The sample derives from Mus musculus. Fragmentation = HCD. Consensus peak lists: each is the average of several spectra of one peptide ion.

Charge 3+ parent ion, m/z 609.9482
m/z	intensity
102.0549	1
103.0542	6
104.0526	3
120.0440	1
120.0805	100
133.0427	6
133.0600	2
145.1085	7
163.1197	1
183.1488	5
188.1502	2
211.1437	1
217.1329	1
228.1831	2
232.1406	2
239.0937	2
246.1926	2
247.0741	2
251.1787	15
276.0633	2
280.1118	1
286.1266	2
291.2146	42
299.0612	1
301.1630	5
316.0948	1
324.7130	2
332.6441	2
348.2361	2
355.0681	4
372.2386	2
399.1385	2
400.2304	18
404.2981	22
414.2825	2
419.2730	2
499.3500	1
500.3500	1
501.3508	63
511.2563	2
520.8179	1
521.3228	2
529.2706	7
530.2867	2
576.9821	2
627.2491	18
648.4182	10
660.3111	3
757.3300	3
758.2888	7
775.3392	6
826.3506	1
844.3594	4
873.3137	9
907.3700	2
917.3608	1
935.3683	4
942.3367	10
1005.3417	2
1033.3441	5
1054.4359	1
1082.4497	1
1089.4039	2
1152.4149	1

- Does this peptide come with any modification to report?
  Yes. What should be reported: an iTRAQ 4-plex tag on the N-terminus, phosphorylation on S2, carbamidomethylation on C7 and an iTRAQ 4-plex tag on K12.

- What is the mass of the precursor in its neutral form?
  With 1.00728 as the proton mass, (m/z − 1.00728) × 3 = 1826.823 Da.

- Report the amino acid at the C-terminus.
  Lysine (K).

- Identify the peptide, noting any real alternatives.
  (itraq4)-SS(ph)VEMDC(cam)FFPLK(itraq4), fairly confident, 95%

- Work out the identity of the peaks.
  immonium F 120.0805, y3 501.3508, y1 291.2146, y2 404.2981, b3-H3PO4 400.2304, b4 627.2491, y3^2 251.1787, y4 648.4182, b6 873.3137, tag ion 145.1085, b5 758.2888, b4-H3PO4 529.2706, b6-H3PO4 775.3392, immonium C(cam) 133.0427, PL-CO internal 183.1488, b7 1033.3441, b2-H3PO4 301.1630, b7-H3PO4 935.3683, immonium M 104.0526, b5-H3PO4 660.3111, b1 232.1406, MD internal 247.0741, y4^2 324.7130, DC(cam) internal 276.0633, a7 1005.3417, b2 399.1385, immonium E 102.0549, PL internal 211.1437

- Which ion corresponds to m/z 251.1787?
  You are looking at y3^2 at m/z 251.1787, which corresponds to the last 3 residues (PLK), charge 2+.

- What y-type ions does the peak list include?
  y1, y2, y3 and y4.

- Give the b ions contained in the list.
  b1, b2, b4, b5, b6 and b7.

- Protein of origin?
  Kalirin (Kalrn, A2CG49), residues 1686 to 1697.